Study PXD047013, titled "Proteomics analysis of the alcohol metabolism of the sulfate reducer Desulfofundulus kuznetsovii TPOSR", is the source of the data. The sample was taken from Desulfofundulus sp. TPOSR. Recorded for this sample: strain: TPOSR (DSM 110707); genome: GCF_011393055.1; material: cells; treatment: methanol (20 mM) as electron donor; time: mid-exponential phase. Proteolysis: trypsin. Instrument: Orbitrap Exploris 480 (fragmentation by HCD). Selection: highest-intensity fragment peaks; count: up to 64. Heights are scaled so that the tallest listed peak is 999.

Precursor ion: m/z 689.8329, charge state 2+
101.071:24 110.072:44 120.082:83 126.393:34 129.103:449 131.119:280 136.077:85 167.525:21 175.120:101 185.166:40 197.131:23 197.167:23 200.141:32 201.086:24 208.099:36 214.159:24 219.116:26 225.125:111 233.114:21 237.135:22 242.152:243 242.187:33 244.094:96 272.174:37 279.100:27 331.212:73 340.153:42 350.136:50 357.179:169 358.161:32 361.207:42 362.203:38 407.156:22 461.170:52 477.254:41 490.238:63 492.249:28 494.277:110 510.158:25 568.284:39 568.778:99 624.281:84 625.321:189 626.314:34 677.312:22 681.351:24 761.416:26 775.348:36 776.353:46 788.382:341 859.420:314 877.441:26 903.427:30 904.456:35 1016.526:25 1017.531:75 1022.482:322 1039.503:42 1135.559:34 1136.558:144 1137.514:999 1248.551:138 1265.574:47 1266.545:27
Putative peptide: LQDYAFM[Oxidation]YGVR
ID confidence: 0.99
Competing matches: none close
Elemental formula: C63H91N15O18S | Calculated mass: 1377.6387 Da | Precursor error: +9.1 ppm | Intensity explained: 60% | Bonds covered: 8 of 10 | Neutral mass: 1377.651 Da | Stretches of unproven order: F6-M7, G9-V10
Fragment assignments:
101.071 24 immonium Q
110.072 44 ?
120.082 83 immonium F
126.393 34 ?
129.103 449 ?
131.119 280 ?
136.077 85 immonium Y
167.525 21 ?
175.120 101 y1
185.166 40 ?
197.131 23 ?
197.167 23 ?
200.141 32 ?
201.086 24 ?
208.099 36 ?
214.159 24 a2
219.116 26 int(AF)
225.125 111 b2-NH3
233.114 21 ?
237.135 22 ?
242.152 243 b2
242.187 33 ?
244.094 96 int(QD)
272.174 37 ?
279.100 27 int(DY)
331.212 73 y3
340.153 42 b3-NH3
350.136 50 int(DYA)
357.179 169 b3
358.161 32 ?
361.207 42 ?
362.203 38 ?
407.156 22 int(QDY)
461.170 52 ?
477.254 41 y4-NH3
490.238 63 ?
492.249 28 ?
494.277 110 y4
510.158 25 ?
568.284 39 ?
568.778 99 ?
624.281 84 y5-NH3
625.321 189 ?
626.314 34 ?
677.312 22 ?
681.351 24 ?
761.416 26 ?
775.348 36 ?
776.353 46 ?
788.382 341 y6
859.420 314 y7
877.441 26 ?
903.427 30 ?
904.456 35 ?
1016.526 25 ?
1017.531 75 ?
1022.482 322 y8
1039.503 42 ?
1135.559 34 ?
1136.558 144 ?
1137.514 999 y9
1248.551 138 y10-NH3
1265.574 47 y10
1266.545 27 ?